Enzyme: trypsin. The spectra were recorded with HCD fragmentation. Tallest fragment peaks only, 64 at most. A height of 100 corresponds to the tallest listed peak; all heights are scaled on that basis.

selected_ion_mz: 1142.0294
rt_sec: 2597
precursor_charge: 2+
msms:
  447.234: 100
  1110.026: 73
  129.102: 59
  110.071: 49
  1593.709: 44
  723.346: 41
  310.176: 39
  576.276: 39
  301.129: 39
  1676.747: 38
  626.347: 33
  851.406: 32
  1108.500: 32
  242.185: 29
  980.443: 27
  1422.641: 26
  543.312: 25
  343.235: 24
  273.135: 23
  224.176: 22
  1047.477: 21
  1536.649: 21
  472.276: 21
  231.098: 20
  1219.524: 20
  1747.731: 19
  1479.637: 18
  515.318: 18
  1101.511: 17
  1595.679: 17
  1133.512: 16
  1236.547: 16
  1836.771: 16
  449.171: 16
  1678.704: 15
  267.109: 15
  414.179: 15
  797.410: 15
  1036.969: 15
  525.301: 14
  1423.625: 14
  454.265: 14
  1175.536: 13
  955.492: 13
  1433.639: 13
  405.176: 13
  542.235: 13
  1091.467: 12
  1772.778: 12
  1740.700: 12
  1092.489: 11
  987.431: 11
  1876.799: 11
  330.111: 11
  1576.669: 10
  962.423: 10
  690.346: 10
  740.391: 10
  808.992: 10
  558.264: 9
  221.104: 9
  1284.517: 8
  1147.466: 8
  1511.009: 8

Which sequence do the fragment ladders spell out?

Precursor m/z 1142.0294, charge 2+, neutral mass 2282.044 Da.

We read the y series from the C-terminus, starting from water plus a proton (19.018):
y2 310.176: +291.158 = maybe K + Y; order not shown
y3 447.234: +137.058 = H
y4 576.276: +129.042 = E
y5 723.346: +147.070 = F
y6 851.406: +128.060 = Q
y7 980.443: +129.037 = E
y8 1108.500: +128.057 = Q
y9 1236.547: +128.047 = Q
y10 1422.641: +186.094 = W
y? 1593.709: +171.068 = maybe G + N; order not shown
From the last y ion to the intact peptide (MH+): 689.34 = residues left unassigned

Reading the b ions from the N-terminus, with a proton (1.007) as the start:
b2 242.185: +241.178 = maybe K + L/I; order not shown
b3 343.235: +101.050 = T
b4 472.276: +129.041 = E
b5 543.312: +71.036 = A
b6 690.346: +147.034 = M(+15.99)
b? 1047.477: +357.131 = residues left unassigned
b? 1175.536: +128.059 = Q

Result: [gap 241.178]TEAM[Oxidation][gap 171.068]WQQEQFEH[gap 291.158], incomplete where a mass is shown.

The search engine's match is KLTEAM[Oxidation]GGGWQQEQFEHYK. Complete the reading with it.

KL accounts for the 241.178 gap (calc. 241.179).
GGG accounts for the 171.068 gap (calc. 171.064).
YK accounts for the 291.158 gap (calc. 291.158).
The peptide's calculated mass is 2282.043 Da.

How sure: high, 99%
Ions assigned: 110.071: H immonium, 129.102: y1-H2O, 224.176: b2-H2O, 231.098: int TE, 242.185: b2, 267.109: int EH, 273.135: int HY-CO, 301.129: int HY, 310.176: y2, 343.235: b3, 405.176: int EQF, 414.179: int FEH, 447.234: y3, 449.171: int TEAM[Oxidation], 454.265: b4-H2O, 472.276: b4, 515.318: a5, 525.301: b5-H2O, 542.235: int QFEH, 543.312: b5, 558.264: y4-H2O, 576.276: y4, 626.347: b6-CH4SO, 690.346: b6, 723.346: y5, 740.391: b8-CH4SO, 797.410: b9-CH4SO, 851.406: y6, 962.423: y7-H2O, 980.443: y7, 987.431: b17++, 1047.477: b10, 1091.467: y8-NH3, 1108.500: y8, 1110.026: prec-CH4SO++, 1133.512: prec-NH3++, 1175.536: b11, 1219.524: y9-NH3, 1236.547: y9, 1422.641: y10, 1479.637: y11, 1576.669: y13-NH3, 1593.709: y13, 1676.747: y14-CH4SO